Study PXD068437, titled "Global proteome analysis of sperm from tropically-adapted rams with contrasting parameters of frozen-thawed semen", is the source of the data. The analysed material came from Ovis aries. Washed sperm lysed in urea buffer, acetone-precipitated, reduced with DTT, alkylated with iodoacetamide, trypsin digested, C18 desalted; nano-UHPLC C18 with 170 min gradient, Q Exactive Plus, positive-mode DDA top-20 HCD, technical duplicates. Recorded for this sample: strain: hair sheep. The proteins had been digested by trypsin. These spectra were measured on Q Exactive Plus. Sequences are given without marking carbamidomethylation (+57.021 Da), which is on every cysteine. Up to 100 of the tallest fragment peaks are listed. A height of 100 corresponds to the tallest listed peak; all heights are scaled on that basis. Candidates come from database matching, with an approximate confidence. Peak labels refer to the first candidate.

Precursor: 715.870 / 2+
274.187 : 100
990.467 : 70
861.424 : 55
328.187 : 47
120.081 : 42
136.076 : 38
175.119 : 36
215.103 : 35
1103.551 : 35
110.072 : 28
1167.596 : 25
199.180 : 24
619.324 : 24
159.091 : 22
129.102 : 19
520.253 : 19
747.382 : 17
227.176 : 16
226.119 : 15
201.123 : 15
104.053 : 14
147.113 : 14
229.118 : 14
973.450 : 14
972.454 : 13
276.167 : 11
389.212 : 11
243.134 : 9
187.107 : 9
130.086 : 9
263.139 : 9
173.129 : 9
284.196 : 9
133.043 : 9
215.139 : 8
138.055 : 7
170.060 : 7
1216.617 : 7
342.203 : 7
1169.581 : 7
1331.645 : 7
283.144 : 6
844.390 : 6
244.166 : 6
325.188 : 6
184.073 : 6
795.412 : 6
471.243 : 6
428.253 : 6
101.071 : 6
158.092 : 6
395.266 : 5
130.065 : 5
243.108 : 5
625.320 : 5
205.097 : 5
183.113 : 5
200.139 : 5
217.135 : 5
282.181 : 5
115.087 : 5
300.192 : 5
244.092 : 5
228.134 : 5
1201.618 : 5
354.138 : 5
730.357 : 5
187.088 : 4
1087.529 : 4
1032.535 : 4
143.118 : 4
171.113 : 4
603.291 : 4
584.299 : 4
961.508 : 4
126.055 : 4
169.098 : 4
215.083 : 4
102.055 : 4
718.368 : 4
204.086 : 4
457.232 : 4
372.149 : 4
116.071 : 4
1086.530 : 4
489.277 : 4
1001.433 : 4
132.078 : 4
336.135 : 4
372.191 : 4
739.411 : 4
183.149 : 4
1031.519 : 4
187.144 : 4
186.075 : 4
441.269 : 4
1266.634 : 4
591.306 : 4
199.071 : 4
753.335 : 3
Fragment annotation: 175.119 y1 | 274.187 y2 | 389.212 y3 | 520.253 y4 | 619.324 y5 | 747.382 y6 | 861.424 y7 | 990.467 y8 | 1103.551 y9 | 215.103 b2 | 328.187 b3 | 441.269 b4 | 158.092 y1-NH3 | 372.191 y3-NH3 | 730.357 y6-NH3 | 844.390 y7-NH3 | 972.454 y8-H2O | 1086.530 y9-NH3 | 187.107 a2 | 300.192 a3 | 199.180 int. IL-CO | 200.139 int. QV-CO | 201.123 int. DI-CO | 215.139 int. LE-CO | 227.176 int. IL | 228.134 int. QV | 229.118 int. DI | 243.108 int. NQ | 243.134 int. LE | 244.092 int. EN | 342.203 int. DIL | 354.138 int. ENQ-H2O | 372.149 int. ENQ | 471.243 int. DILE | 101.071 Q immonium | 102.055 E immonium | 104.053 M immonium | 973.450 y8-H2O iso1 | 1087.529 y9-NH3 iso1
Rank 1: VDILENQVMDVR
Certainty: 99%
Competing matches: none
Modifications: none
Theoretical neutral mass: 1429.7235 Da
Intensity explained: 58%
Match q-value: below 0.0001